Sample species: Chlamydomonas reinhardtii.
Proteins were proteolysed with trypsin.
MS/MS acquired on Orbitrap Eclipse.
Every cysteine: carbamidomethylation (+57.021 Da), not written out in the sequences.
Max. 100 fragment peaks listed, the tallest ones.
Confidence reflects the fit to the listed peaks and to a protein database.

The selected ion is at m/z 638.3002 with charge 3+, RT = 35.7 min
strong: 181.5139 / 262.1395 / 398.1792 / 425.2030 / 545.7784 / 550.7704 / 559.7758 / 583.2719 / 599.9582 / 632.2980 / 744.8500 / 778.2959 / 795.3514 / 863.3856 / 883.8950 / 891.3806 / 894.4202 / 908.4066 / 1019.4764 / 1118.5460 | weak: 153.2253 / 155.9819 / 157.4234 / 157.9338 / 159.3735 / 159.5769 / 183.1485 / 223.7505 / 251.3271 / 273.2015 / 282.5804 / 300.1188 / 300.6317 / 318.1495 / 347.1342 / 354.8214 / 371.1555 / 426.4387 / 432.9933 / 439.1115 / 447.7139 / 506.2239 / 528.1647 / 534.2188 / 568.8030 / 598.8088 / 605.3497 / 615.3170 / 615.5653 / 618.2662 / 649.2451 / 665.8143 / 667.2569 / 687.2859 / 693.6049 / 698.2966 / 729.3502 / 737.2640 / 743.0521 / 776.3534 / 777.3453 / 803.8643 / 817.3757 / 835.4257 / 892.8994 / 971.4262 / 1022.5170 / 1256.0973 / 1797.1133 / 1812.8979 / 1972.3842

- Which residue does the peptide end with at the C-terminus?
  Lysine, written K.

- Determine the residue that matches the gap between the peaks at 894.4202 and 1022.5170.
  A residue mass of 128.0950, that of lysine (K), matches the observed gap of 128.0968.

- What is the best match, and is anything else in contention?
  DRVCSCLKVPDSAYDK
Confidence in the match: 0.99

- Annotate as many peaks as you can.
  262.14 y2, 425.20 y3, 583.27 y5, 698.30 y6, 795.35 y7, 398.18 y7²⁺, 894.42 y8, 447.71 y8²⁺, 1022.52 y9, 599.96 y15³⁺, 618.27 b5, 778.30 b6, 891.38 b7, 1019.48 b8, 1118.55 b9, 559.78 b9²⁺, 665.81 b11²⁺, 744.85 b13²⁺, 883.90 b15²⁺, 777.35 y7-H2O, 300.63 b5-H2O²⁺, 550.77 b9-H2O²⁺, 817.38 b14-H2O²⁺, 863.39 a7, 632.30 prec-H2O³⁺, 300.12 int(PDS), 371.16 int(PDSA), 534.22 int(PDSAY), 649.25 int(PDSAYD)